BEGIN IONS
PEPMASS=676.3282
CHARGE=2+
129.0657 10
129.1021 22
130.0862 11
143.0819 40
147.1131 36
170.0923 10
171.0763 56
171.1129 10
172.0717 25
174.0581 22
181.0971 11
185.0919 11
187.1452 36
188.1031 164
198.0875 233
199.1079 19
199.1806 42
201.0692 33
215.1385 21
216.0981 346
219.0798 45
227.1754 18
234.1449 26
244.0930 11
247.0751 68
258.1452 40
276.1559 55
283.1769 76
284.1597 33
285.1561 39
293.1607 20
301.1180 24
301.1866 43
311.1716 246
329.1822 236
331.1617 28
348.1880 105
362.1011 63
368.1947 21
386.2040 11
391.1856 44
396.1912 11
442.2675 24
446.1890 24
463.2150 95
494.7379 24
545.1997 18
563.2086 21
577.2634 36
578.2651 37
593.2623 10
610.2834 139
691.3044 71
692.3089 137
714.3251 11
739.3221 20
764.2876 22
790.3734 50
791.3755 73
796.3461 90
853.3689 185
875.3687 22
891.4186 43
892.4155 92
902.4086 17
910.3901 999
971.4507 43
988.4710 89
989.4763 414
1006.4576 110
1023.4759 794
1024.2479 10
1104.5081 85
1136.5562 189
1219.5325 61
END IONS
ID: NTILGGGEFDNSK - 99%
Modified residues: none
Elemental formula: C57H90N16O22
Theoretical neutral mass: 1350.6416 Da
Precursor mass error: +0.2 ppm
Intensity explained: 68%
Bond coverage: 11 of 12
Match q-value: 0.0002
Organism: Trichoplusia ni
Neutral mass: 1350.642 Da
Residues the ladder does not order: N1-T2
Explained peaks: 147.11 (y1); 234.14 (y2); 348.19 (y3); 463.22 (y4); 610.28 (y5); 739.32 (y6); 796.35 (y7); 853.37 (y8); 910.39 (y9); 1023.48 (y10); 1136.56 (y11); 216.10 (b2); 329.18 (b3); 442.27 (b4); 129.10 (y1-H2O); 130.09 (y1-NH3); 331.16 (y3-NH3); 446.19 (y4-NH3); 593.26 (y5-NH3); 1006.46 (y10-NH3); 198.09 (b2-H2O); 311.17 (b3-H2O); 188.10 (a2); 301.19 (a3); 171.11 (internal-LG); 172.07 (internal-GGG); 187.15 (internal-TI-CO); 199.18 (internal-IL-CO); 215.14 (internal-TI); 227.18 (internal-IL); 244.09 (internal-GGE); 285.16 (internal-LGGG)

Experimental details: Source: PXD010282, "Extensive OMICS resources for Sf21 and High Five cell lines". Species listed for the study: Spodoptera frugiperda and Trichoplusia ni. Conditions of this sample: strain: High Five; material: cells; extract: tryptic peptides, high pH reversed-phase prefractionated; method: MaxQuant Andromeda peak list, HCD FTMS. Cleaved with trypsin. Multiply charged fragments may be listed at their singly charged m/z, since the data were charge-deconvoluted.